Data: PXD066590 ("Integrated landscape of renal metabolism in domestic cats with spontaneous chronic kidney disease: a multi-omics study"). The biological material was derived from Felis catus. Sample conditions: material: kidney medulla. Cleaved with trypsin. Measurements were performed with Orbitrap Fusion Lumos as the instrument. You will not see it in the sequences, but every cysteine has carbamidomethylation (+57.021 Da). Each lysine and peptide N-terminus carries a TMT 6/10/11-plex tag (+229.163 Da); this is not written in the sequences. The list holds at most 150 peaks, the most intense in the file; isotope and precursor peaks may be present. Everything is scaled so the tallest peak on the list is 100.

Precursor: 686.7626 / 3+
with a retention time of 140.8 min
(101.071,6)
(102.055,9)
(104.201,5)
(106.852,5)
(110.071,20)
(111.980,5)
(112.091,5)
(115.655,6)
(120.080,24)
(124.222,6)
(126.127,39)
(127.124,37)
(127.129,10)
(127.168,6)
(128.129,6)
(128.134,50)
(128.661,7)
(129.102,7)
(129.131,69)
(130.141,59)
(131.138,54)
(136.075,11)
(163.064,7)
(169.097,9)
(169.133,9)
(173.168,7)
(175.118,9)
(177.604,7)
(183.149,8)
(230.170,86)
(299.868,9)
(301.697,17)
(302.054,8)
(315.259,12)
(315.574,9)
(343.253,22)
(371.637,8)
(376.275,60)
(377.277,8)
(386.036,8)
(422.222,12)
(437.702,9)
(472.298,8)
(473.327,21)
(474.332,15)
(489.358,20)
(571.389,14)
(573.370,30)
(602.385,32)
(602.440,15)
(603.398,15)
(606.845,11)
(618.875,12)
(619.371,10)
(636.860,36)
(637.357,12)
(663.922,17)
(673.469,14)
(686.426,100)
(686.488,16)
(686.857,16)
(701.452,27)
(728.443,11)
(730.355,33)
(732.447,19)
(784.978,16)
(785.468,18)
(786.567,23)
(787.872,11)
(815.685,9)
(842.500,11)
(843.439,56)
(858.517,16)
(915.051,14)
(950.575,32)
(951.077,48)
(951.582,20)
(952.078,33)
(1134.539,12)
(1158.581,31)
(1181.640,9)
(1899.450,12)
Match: LFLEPTRADIALLK - almost certain
Molecular formula: C91[13C]8H166N20[15N]2O24; Theoretical neutral mass: 2057.2654 Da; Mass error: +0.3 ppm; Intensity explained: 47%; Cleavages seen: 9 of 13; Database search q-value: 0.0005; Protein match: Plasminogen (PLG, A0ABI7ZLQ3); Organism: Felis catus
Peak annotations: y1 (376.275), y2 (489.358), y3 (602.440), y4 (673.469), y5 (786.567), y10²⁺ (663.922), y11²⁺ (728.443), y12²⁺ (784.978), y13²⁺ (858.517), b1 (343.253), b3 (603.398), b4 (732.447), b9²⁺ (636.860), b12²⁺ (785.468), a1 (315.259), imm(E) (102.055), imm(F) (120.080), intact tag (230.170), reporter ion (126.127), reporter ion (127.124), reporter ion (127.129), reporter ion (128.129), reporter ion (128.134), reporter ion (129.131), reporter ion (130.141), reporter ion (131.138), y1+i (377.277), b9²⁺+i (637.357)